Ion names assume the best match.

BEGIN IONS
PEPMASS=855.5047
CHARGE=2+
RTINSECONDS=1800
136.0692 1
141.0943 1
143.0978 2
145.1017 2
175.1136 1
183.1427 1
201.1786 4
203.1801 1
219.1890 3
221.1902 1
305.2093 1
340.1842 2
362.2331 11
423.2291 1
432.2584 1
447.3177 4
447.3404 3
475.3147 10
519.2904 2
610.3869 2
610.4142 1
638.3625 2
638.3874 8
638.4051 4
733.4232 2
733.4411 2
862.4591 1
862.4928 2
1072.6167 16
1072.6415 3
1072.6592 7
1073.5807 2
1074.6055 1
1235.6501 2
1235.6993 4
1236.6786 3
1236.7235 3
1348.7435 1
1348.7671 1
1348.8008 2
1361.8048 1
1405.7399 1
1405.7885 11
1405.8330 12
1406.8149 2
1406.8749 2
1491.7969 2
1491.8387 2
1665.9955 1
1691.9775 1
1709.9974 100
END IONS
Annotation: 432.26 y4 | 519.29 y5 | 733.42 y7 | 862.46 y8 | 1072.62 y10 | 1235.65 y11 | 1348.74 y12 | 362.23 b1 | 475.31 b2 | 638.39 b3 | 423.23 y8-17(2+) | 447.32 a2 | 610.39 a3 | 340.18 int PIE
Best candidate: (itraq8)-GLYPIETISTVGR 99%
Modifications: an iTRAQ 8-plex tag on the N-terminus | Molecular formula: C70[13C]7H128N19[15N]O23 | Calculated mass: 1708.9666 Da | Share of listed intensity explained: 24% | Bonds covered: 7 of 12 | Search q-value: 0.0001 | From protein: Pyruvate kinase (Ahy_A02g005572, A0A445E7K7) | Organism: Arachis hypogaea | Residues whose order the peaks leave open: P4-I5, T7-I8, T10-R13

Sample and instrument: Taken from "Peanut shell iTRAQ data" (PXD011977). The material is from Arachis hypogaea. The digesting enzyme was trypsin. The mass spectrometer was TripleTOF 5600.